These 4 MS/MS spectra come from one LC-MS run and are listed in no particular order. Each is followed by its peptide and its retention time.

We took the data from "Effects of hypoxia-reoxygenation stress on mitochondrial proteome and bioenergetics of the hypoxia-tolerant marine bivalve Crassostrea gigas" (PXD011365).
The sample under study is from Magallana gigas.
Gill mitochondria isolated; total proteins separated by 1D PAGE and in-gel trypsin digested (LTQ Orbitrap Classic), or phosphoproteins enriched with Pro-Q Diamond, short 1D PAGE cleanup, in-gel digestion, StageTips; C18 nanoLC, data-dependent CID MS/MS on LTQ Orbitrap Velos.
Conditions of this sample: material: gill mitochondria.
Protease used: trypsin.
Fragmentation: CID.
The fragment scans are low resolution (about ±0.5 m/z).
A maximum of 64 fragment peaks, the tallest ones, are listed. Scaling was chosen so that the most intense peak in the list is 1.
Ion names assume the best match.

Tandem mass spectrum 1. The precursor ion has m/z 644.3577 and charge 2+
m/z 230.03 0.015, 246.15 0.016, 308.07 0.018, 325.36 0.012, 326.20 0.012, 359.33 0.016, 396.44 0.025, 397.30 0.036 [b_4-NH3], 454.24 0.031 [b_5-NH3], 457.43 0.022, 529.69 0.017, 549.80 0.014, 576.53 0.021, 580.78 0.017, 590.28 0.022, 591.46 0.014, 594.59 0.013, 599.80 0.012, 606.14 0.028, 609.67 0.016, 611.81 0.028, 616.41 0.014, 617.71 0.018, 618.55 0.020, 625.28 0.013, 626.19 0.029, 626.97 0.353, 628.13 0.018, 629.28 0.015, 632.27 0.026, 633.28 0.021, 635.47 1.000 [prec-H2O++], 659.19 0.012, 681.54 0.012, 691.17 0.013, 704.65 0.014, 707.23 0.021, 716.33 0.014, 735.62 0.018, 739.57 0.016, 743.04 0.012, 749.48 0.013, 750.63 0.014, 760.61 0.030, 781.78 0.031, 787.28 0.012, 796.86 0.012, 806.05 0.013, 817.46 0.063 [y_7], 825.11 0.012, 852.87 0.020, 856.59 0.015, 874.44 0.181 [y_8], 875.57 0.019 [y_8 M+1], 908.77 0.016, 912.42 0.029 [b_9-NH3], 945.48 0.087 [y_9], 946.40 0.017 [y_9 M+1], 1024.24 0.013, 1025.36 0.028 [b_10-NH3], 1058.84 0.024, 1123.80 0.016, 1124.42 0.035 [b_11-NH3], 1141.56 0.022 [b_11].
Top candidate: QTLAGGTNWLVK (confidence 0.99)
Retention time: 51.8 min

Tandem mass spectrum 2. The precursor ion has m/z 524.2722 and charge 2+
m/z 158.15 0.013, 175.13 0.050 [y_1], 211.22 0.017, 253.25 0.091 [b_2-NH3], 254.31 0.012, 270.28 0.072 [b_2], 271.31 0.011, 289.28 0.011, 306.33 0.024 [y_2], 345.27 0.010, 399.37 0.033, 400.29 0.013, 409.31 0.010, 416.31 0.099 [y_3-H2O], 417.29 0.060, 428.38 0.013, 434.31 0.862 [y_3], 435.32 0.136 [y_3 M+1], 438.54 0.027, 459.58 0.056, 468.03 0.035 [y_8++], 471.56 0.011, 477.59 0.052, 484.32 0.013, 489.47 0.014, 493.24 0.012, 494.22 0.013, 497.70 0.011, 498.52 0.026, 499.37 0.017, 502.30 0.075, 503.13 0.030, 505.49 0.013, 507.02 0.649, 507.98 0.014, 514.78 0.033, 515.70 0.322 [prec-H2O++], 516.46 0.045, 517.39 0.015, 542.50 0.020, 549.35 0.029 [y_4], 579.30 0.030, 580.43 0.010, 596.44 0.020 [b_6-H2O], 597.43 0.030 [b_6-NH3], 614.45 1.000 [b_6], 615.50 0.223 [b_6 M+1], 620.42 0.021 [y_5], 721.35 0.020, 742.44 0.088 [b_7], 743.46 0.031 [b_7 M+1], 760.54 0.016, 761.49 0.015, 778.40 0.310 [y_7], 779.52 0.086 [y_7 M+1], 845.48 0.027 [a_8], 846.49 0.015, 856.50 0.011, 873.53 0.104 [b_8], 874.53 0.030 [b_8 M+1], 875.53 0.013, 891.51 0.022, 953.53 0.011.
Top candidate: LRGTADQMR (confidence 0.99)
Retention time: 7.3 min

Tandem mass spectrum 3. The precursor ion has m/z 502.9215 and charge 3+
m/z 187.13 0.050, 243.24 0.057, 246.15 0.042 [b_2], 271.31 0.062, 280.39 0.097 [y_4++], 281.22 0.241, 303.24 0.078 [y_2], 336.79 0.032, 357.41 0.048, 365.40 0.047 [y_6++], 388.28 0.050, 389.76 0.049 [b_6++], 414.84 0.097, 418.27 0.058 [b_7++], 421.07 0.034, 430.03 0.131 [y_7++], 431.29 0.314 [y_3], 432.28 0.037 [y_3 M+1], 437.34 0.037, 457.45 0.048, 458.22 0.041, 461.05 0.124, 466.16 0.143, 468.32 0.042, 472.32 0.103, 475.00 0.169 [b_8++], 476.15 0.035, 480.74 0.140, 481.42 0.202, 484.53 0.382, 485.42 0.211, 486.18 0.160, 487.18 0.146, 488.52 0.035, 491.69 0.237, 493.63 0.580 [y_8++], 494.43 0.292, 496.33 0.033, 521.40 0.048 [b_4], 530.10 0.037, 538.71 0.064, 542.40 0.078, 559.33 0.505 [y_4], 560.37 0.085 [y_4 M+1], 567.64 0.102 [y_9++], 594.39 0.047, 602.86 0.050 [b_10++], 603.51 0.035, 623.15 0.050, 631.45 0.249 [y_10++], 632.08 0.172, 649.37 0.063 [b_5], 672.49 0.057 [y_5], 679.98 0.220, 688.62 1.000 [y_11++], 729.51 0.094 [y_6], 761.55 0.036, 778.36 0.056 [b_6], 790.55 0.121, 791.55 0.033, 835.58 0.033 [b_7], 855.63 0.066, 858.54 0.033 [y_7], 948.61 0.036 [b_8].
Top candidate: MNKFQEGLQQQR (confidence 0.99)
Retention time: 27.8 min

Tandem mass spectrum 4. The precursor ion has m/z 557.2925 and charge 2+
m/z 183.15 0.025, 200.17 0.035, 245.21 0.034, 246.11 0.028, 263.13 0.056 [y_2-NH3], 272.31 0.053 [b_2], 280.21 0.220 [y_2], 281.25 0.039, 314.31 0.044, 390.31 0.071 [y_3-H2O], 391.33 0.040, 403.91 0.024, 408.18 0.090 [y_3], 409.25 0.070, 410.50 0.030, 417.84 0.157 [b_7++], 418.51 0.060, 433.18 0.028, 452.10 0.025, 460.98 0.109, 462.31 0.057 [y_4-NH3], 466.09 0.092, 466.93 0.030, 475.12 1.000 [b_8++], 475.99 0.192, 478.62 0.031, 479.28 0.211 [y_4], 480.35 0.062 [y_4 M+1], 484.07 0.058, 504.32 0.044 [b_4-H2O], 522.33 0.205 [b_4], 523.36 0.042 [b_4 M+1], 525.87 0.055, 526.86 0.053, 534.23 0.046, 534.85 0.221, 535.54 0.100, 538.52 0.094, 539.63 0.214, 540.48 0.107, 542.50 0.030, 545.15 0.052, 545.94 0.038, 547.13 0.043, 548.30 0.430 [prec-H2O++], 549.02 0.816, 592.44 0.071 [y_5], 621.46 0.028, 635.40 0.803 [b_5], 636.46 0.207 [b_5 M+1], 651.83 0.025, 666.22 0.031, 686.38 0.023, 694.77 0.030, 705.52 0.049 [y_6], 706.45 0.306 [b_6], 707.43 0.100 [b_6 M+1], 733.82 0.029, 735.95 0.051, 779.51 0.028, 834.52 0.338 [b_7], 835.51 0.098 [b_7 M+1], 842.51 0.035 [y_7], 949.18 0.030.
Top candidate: RDHLIAQNF (confidence 0.99)
Retention time: 36.2 min